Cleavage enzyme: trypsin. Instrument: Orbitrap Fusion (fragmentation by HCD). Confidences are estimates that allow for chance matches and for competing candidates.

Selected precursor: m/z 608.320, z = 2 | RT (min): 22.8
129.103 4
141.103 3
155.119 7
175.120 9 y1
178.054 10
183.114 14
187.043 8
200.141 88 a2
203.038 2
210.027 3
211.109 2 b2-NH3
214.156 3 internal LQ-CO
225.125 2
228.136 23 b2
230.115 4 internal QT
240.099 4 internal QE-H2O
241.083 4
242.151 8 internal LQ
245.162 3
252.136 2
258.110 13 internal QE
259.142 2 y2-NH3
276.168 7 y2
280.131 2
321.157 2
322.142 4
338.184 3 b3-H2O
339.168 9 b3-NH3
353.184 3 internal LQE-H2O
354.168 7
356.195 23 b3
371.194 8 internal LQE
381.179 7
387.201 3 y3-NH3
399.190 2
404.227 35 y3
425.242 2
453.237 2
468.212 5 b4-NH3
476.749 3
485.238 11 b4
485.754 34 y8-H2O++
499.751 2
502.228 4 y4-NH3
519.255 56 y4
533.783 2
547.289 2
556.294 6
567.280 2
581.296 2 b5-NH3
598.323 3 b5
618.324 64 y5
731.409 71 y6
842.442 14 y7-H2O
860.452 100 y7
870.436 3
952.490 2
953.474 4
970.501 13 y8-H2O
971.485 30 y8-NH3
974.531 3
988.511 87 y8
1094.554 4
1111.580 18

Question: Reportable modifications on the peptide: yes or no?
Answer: No, none to report.

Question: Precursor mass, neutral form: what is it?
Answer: Neutral mass = 2 × (m/z − 1.00728) = 1214.625 Da.

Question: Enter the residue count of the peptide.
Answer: Residues: 10.

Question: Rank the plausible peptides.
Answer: NLQELVDQTR (99%)

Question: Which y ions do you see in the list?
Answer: y1, y2, y3, y4, y5, y6, y7 and y8.